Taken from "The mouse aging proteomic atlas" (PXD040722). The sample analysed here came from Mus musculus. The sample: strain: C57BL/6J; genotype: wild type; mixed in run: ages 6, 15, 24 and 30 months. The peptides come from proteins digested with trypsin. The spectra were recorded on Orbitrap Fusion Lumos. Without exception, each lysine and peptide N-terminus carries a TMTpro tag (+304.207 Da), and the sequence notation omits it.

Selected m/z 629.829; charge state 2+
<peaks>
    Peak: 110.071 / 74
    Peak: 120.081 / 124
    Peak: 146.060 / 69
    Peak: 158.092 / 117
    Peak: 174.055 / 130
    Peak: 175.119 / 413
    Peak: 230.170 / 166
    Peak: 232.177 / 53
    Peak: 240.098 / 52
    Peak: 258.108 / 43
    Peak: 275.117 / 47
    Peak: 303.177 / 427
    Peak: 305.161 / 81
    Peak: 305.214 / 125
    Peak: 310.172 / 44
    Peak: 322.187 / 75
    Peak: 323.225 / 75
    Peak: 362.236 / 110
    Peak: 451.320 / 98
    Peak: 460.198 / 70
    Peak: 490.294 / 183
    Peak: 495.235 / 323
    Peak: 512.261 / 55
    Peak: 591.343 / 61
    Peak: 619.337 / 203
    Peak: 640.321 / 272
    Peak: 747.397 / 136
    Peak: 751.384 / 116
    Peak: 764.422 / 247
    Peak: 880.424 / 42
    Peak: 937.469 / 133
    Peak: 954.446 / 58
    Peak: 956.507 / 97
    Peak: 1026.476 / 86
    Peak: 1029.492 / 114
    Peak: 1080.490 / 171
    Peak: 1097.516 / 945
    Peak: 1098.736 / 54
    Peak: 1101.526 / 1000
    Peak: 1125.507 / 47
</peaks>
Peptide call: GQEQW(kyn)FR
Confidence: probable, 90%
Also possible: none found
Share of listed intensity explained: 36% | Measured neutral mass: 1257.643 Da | Order not shown by the fragments: none
Fragment ions: 120.081 [imm F], 158.092 [y1-NH3], 175.119 [y1], 305.161 [y2-NH3], 305.214 [whole tag], 322.187 [y2], 362.236 [b1], 490.294 [b2], 495.235 [y3-NH3], 512.261 [y3], 591.343 [a3], 619.337 [b3], 640.321 [y4], 747.397 [b4], 937.469 [b5]